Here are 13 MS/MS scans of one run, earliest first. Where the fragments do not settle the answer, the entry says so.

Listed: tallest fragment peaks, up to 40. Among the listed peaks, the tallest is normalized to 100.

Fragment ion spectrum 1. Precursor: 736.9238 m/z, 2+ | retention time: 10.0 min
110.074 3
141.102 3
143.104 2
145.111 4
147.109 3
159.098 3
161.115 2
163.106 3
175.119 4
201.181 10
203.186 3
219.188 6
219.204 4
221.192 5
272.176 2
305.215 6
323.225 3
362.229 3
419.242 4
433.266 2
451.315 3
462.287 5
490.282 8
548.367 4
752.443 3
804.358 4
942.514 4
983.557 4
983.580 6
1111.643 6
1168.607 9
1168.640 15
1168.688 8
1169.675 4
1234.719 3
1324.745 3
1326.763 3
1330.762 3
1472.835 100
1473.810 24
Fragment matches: 175.119 y1, 362.229 b1, 462.287 a3, 490.282 b3, 942.514 b8, 983.557 y10, 1111.643 y12, 1472.835 prec
Proposed peptide: [iTRAQ8plex]-GGAPANVAVGISR, 0.60

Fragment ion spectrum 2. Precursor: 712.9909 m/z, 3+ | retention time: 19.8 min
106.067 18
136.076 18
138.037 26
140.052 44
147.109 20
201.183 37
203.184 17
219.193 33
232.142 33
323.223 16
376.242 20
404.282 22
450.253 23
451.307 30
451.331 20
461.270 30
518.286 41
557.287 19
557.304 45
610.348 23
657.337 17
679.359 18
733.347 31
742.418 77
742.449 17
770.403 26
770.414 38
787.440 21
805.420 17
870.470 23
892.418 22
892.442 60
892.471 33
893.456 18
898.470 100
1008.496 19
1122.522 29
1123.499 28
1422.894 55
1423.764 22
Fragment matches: 136.076 Imm-Y, 376.242 b1, 610.348 b3, 679.359 b4-18, 733.347 y7
Proposed peptide: [iTRAQ8plex]-AYASFEGN[Deamidated]GSDGGSRDEL, 0.35; [iTRAQ8plex]-AYASFEGNGSDGGSRDEL at M+1, 0.10

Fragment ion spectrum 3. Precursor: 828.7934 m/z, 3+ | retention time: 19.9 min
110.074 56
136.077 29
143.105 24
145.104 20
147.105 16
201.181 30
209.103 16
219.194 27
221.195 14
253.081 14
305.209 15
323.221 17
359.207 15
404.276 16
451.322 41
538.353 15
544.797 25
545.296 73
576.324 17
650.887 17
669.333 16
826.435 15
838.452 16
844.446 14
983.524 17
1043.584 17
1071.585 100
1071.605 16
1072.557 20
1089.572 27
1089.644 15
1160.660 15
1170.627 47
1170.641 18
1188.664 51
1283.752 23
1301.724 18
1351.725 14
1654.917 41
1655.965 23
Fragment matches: none made
Proposed peptide: none found

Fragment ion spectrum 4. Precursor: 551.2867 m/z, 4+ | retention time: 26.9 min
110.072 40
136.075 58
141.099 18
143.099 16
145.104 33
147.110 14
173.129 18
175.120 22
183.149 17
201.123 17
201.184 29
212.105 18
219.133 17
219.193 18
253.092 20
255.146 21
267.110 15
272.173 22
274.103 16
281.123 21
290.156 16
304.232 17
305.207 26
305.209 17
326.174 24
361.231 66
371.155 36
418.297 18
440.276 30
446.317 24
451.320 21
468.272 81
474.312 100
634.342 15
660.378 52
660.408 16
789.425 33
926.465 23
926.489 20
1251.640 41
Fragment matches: 110.072 Imm-H, 136.075 Imm-Y, 175.120 y1, 255.146 y2-17, 272.173 y2, 274.103 internal SAD, 371.155 internal PSAD, 440.276 a1, 468.272 b1, 634.342 b3-18, 660.378 y6, 789.425 y7, 926.489 y8, 1251.640 y11
Proposed peptide: [iTRAQ8plex]-YPSADIPLDHEAFAVPR, 0.90
Theoretical neutral mass: 2201.1424 Da | Matched intensity: 43% | Cleavages seen: 7 of 16 | Order not shown by the fragments: P2-I6, P7-D9, A12-V15

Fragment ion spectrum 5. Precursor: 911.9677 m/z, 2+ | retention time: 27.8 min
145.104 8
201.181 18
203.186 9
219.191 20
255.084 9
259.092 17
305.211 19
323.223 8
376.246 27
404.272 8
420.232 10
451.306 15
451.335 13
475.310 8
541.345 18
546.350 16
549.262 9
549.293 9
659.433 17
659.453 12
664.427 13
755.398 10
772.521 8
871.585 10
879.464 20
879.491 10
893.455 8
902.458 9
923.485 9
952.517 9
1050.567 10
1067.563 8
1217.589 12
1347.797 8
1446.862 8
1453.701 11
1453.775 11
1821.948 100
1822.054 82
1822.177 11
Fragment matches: 305.211 tag ion, 376.246 b1, 541.345 y5-64, 755.398 b4, 902.458 prec-18^2, 1067.563 y9, 1217.589 b8
Proposed peptide: [iTRAQ8plex]-AYTDYALDM[Oxidation]GLIR at M+1, 0.40

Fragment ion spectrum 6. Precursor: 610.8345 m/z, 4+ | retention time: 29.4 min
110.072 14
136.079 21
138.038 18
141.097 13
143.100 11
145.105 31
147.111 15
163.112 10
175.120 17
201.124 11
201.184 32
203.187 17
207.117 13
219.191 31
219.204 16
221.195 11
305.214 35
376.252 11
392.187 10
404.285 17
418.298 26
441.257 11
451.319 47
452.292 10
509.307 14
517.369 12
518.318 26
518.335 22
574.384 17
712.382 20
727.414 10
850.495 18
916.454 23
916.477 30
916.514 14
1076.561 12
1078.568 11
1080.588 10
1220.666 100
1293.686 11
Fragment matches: 110.072 Imm-H, 305.214 tag ion, 418.298 b1, 451.319 y1, 517.369 b2, 574.384 b3, 850.495 b5, 1220.666 prec^2, 1293.686 y8
Proposed peptide: [iTRAQ8plex]-IVGFEVTPNSIN[Deamidated]HEFK[iTRAQ8plex], 0.30; [iTRAQ8plex]-IVGFEVTPN[Deamidated]SINHEFK[iTRAQ8plex], 0.25; [iTRAQ8plex]-IVGFEVTPNSINHEFK[iTRAQ8plex] at M+1, 0.05

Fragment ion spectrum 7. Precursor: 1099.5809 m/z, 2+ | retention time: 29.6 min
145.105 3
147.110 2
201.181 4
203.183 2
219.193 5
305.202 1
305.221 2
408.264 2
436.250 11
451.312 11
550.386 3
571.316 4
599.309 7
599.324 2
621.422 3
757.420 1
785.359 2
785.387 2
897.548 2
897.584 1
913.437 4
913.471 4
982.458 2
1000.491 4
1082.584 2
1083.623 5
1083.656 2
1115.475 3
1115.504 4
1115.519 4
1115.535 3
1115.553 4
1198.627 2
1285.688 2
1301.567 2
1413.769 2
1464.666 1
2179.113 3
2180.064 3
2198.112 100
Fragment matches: 408.264 a1, 436.250 b1, 451.312 y1, 550.386 y2, 571.316 a2, 599.324 b2, 621.422 y3, 785.387 b3, 897.584 y5, 913.471 b4, 982.458 b5-18, 1000.491 b5, 1083.623 y7, 1115.519 b6, 1285.688 y9, 1301.567 b8, 1413.769 y10, 1464.666 b9
Proposed peptide: [iTRAQ8plex]-MYWQSN[Deamidated]GEYLAVK[iTRAQ8plex], 0.99
Theoretical neutral mass: 2197.1339 Da | Matched intensity: 29% | Cleavages seen: 11 of 12 | Order not shown by the fragments: G7-E8

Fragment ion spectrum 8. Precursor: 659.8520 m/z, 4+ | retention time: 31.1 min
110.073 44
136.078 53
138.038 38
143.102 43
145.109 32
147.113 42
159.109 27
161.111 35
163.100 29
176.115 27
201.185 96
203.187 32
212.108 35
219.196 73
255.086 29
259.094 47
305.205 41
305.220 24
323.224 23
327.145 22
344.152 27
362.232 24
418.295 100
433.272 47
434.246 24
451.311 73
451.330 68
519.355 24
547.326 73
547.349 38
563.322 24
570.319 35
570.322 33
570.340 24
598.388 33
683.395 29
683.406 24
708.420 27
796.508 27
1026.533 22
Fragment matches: 110.073 Imm-H, 344.152 internal SAGQ, 362.232 b1, 433.272 b2, 451.311 y1, 563.322 b8^2, 570.322 b3, 598.388 y2, 683.406 b4, 796.508 b5, 1026.533 b7
Proposed peptide: [iTRAQ8plex]-GAHLIN[Deamidated]DVSAGQLDPNMFK[iTRAQ8plex], 0.65; [iTRAQ8plex]-GAHLINDVSAGQLDPNMFK[iTRAQ8plex] at M+1, 0.15; [iTRAQ8plex]-GAHLINDVSAGQLDPN[Deamidated]MFK[iTRAQ8plex], 0.05

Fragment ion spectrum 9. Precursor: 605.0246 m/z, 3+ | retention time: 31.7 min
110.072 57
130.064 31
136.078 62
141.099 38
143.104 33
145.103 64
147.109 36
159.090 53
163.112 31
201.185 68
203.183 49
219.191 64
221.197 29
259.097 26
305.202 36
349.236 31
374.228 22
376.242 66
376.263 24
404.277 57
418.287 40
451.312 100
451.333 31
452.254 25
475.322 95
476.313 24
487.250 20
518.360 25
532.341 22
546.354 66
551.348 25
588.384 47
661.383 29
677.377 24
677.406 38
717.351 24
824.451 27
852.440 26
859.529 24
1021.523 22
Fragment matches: 110.072 Imm-H, 376.242 b1, 451.312 y1, 475.322 b2, 518.360 a3, 546.354 b3, 588.384 y2, 677.406 b4, 824.451 b5, 859.529 y5
Proposed peptide: [iTRAQ8plex]-AVAMFQSLAHK[iTRAQ8plex] at M+2, 0.98
Theoretical neutral mass: 1810.0385 Da | Matched intensity: 34% | Cleavages seen: 8 of 10 | Order not shown by the fragments: S7-A9

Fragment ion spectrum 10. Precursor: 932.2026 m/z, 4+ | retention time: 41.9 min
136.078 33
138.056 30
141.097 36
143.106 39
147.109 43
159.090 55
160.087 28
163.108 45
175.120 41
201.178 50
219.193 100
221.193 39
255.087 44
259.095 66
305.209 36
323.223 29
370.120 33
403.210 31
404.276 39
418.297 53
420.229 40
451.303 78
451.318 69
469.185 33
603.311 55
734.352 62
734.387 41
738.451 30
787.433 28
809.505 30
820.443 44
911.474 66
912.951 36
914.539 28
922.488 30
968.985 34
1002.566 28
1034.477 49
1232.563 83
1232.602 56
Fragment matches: 136.078 Imm-Y, 159.090 Imm-W, 175.120 y1, 305.209 tag ion, 403.210 y4, 418.297 b1, 603.311 y6, 734.352 y7, 968.985 b13^2, 1034.477 y9, 1232.602 y11
Proposed peptide: [iTRAQ8plex]-LVLEYNDREEEELN[Deamidated]GLGSQPTNWMLSGGNR, 0.40; [iTRAQ8plex]-LVLEYNDREEEELNGLGSQPTNWMLSGGNR at M+1, 0.10; [iTRAQ8plex]-LVLEYN[Deamidated]DREEEELNGLGSQPTNWMLSGGNR, 0.10

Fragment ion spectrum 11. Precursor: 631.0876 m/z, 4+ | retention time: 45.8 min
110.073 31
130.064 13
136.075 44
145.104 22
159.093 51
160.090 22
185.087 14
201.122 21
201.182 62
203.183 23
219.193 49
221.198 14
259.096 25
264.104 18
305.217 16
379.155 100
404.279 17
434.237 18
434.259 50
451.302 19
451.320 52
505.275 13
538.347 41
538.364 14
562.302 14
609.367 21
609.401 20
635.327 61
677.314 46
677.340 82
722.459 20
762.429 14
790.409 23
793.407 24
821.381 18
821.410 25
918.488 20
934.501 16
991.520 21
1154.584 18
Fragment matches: 136.075 Imm-Y, 159.093 Imm-W, 305.217 tag ion, 434.259 b1, 451.320 y1, 538.347 y2, 635.327 b3, 821.410 b4, 934.501 b5, 991.520 b6, 1154.584 b7
Proposed peptide: [iTRAQ8plex]-ESNWIGYIAVTTDEVSK[iTRAQ8plex] at M+1, 0.99
Theoretical neutral mass: 2519.3369 Da | Matched intensity: 33% | Cleavages seen: 8 of 16 | Order not shown by the fragments: S2-N3, I8-V15

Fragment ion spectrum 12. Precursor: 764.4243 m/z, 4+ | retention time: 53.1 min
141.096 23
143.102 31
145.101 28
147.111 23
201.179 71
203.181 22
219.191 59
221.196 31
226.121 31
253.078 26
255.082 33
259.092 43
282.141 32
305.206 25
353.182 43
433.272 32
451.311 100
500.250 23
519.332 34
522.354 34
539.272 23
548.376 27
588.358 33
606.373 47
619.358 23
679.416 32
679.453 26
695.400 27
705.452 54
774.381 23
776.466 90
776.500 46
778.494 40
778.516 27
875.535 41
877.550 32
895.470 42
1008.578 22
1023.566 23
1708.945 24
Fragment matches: 433.272 b1, 451.311 y1, 548.376 y2, 695.400 b3, 895.470 b5, 1008.578 b6, 1708.945 y11
Proposed peptide: [iTRAQ8plex]-QYVAEIPQLSN[Deamidated]LEVWFQRPK[iTRAQ8plex], 0.15; [iTRAQ8plex]-QYVAEIPQLSNLEVWFQR[Deamidated]PK[iTRAQ8plex], 0.10; [iTRAQ8plex]-QYVAEIPQLSNLEVWFQRPK[iTRAQ8plex] at M+1, 0.10

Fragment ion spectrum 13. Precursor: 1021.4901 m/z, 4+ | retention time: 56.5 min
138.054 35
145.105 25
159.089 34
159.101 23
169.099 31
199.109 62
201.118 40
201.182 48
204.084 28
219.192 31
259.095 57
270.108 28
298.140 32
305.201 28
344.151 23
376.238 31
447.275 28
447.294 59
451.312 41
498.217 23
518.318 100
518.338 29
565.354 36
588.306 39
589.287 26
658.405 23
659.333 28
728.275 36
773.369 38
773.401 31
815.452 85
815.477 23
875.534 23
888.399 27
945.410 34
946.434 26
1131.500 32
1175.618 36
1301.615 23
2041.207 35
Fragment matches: 159.089 Imm-W, 270.108 internal PDG, 298.140 internal PAE, 447.294 b2, 498.217 internal PDGLD, 518.318 b3, 659.333 y6, 773.369 y7, 815.452 b6, 888.399 y8, 945.410 y9, 1131.500 y10, 1301.615 y12
Proposed peptide: [iTRAQ8plex]-AAAPAEPDGLDDDLVNAWAANLGDDGLWGN[Deamidated]NAPAMNR, 0.80; [iTRAQ8plex]-AAAPAEPDGLDDDLVNAWAANLGDDGLWGNN[Deamidated]APAMNR, 0.05

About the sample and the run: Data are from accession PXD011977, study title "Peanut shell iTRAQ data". Sample: Arachis hypogaea. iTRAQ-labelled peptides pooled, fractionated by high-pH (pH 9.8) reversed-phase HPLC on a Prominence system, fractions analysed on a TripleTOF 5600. Experimental condition: run type: fraction series; material: shell; extract: high-pH reversed-phase peptide fraction; itraq channels: mixed treatment conditions. The enzyme used for digestion was trypsin. The mass spectrometer was TripleTOF 5600.